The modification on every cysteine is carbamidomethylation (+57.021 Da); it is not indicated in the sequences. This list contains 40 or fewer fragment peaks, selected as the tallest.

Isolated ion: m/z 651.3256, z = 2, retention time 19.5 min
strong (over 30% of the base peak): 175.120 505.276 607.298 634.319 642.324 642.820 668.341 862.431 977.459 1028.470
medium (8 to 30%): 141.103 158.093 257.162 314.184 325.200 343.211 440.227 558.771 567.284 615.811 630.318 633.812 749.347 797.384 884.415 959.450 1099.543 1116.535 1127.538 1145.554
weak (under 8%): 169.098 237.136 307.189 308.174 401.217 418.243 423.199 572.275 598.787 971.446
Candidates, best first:
#1 APRDLDESSGVR 0.99
Mods: none | Elemental formula: C52H88N18O21 | Matched intensity: 94% | Bonds covered: 11 of 11 | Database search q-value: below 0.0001 | Neutral mass: 1300.637 Da
Labelled peaks: 141.103 -> a2+; 158.093 -> y1-NH3+; 169.098 -> b2+; 175.120 -> y1+; 257.162 -> y2-NH3+; 307.189 -> b3-H2O+; 308.174 -> b3-NH3+; 314.184 -> y3-NH3+; 325.200 -> b3+; 401.217 -> y4-NH3+; 418.243 -> y4+; 423.199 -> b4-NH3+; 440.227 -> b4+; 505.276 -> y5+; 558.771 -> y10-NH3++; 567.284 -> y10++; 607.298 -> y11-NH3++; 615.811 -> y11++; 634.319 -> y6+; 642.324 -> prec-H2O++; 642.820 -> prec-NH3++; 668.341 -> b6+; 749.347 -> y7+; 797.384 -> b7+; 862.431 -> y8+; 884.415 -> b8+; 959.450 -> y9-H2O+; 971.446 -> b9+; 977.459 -> y9+; 1028.470 -> b10+; 1099.543 -> a11+; 1116.535 -> y10-NH3+; 1127.538 -> b11+

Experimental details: Enzyme used for proteolysis: trypsin. The spectra come from Orbitrap Exploris 480, and fragmentation was by HCD.